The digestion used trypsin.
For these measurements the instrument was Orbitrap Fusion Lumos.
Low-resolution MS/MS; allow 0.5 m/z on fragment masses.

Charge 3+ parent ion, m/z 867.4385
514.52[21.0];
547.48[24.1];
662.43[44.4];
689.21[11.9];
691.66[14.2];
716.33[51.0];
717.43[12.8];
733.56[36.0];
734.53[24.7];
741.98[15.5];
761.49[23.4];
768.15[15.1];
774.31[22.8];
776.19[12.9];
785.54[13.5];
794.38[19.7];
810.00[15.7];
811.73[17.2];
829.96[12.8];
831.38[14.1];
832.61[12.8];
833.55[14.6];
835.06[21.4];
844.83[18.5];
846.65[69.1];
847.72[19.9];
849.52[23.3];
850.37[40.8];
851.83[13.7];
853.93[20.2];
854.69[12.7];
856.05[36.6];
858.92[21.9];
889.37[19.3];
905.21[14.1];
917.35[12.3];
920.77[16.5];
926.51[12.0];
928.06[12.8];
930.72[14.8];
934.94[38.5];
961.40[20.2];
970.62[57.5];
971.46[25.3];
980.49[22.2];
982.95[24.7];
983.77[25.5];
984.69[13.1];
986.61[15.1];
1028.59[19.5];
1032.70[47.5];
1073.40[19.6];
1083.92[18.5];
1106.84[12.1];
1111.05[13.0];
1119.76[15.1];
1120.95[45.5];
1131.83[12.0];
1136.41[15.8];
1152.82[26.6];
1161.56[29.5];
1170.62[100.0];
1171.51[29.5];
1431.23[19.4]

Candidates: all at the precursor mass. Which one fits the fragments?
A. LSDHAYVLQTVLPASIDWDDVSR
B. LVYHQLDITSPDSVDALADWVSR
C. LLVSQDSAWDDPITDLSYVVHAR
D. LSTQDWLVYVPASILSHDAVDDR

Final answer: B, LVYHQLDITSPDSVDALADWVSR.

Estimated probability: 0.99
Explained peaks: 547.48 (y4), 662.43 (y5), 733.56 (y6), 846.65 (y7), 1032.70 (y9), 1131.83 (y10), 716.33 (y13²⁺), 810.00 (y15²⁺), 934.94 (b17²⁺), 1120.95 (b20²⁺), 776.19 (b14-H2O²⁺), 833.55 (b15-H2O²⁺), 847.72 (y7 13C)